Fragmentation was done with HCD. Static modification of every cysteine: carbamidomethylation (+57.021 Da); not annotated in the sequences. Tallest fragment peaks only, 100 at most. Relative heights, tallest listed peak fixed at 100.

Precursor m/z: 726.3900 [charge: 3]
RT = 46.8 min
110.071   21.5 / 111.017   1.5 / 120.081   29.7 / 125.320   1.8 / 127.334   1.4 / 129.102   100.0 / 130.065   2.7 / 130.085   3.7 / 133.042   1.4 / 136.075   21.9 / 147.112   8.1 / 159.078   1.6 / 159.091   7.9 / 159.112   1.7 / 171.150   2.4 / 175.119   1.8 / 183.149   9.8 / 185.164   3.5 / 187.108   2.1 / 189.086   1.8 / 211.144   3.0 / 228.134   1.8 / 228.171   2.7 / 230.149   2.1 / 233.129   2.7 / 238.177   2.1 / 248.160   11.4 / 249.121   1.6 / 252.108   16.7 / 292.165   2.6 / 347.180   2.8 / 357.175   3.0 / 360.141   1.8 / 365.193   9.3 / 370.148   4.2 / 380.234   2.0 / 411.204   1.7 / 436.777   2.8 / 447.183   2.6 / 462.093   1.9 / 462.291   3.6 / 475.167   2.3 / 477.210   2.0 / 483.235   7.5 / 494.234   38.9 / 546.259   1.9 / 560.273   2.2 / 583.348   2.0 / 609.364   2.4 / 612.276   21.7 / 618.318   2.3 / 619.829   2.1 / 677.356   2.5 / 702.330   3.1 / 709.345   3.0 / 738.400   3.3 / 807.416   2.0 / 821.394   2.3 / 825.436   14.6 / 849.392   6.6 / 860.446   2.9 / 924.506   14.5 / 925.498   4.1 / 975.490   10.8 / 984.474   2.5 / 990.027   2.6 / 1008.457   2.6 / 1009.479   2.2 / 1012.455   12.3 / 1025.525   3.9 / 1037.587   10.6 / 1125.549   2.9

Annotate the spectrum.
y1 +K = 147.112, y2 +T = 248.160, y4 +TI = 462.291, y5 +F = 609.364, y6 +E = 738.400, y7 +S = 825.436, y8 +V = 924.506, y9 +L = 1037.587, y10²⁺ +K = 583.348, y14²⁺ = 860.446, y16²⁺ +TE = 975.490, b2 +KV = 228.171, b6 = 702.330, b7 +F = 849.392, b8 +Y = 1012.455, y1-H2O = 129.102, y1-NH3 = 130.085, y2-H2O = 230.149, y7-H2O = 807.416, b2-NH3 = 211.144, b10-H2O²⁺ = 618.318, internal TEE = 360.141, internal TEED = 475.167, Imm-F = 120.081, Imm-Y = 136.075

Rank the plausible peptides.
KVTEEDFYKLVSEFTITK
Assignment confidence: 90%

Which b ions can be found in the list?
b2, b6, b7 and b8.

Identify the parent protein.
Bile salt-activated lipase (CEL, P19835), residues 358 to 375.

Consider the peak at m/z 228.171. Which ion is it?
The ion b2 gives the peak at m/z 228.171; it corresponds to the first 2 residues (KV), charge 1+.